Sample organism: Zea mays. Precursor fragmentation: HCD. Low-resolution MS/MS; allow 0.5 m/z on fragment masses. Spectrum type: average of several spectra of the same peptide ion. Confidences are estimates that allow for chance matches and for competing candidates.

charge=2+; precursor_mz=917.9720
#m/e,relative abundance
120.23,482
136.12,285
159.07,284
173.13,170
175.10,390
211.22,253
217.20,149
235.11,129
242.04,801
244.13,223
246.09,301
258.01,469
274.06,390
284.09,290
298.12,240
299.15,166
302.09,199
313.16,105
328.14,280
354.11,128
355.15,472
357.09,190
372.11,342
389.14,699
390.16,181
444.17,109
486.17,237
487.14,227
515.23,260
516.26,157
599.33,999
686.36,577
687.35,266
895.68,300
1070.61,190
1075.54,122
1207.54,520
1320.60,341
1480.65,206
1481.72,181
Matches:
1) GALLC[Carbamidomethyl]IDSTFASPINQK (90%)
Modified residues: carbamidomethylation on C5
Calculated monoisotopic mass: 1833.9295 Da
Bonds covered: 7 of 16
Stretches of unproven order: G1-L3, D7-A11, P13-I14, N15-K17
Ion assignments: 242.04 b3+ | 355.15 b4+ | 372.11 y3-NH3+ | 389.14 y3+ | 390.16 y3+ isotope | 515.23 b5+ | 599.33 y5+ | 686.36 y6+ | 687.35 y6+ isotope | 1075.54 y10-NH3+ | 1207.54 y11+ | 1320.60 y12+ | 1480.65 y13+ | 1481.72 y13+ isotope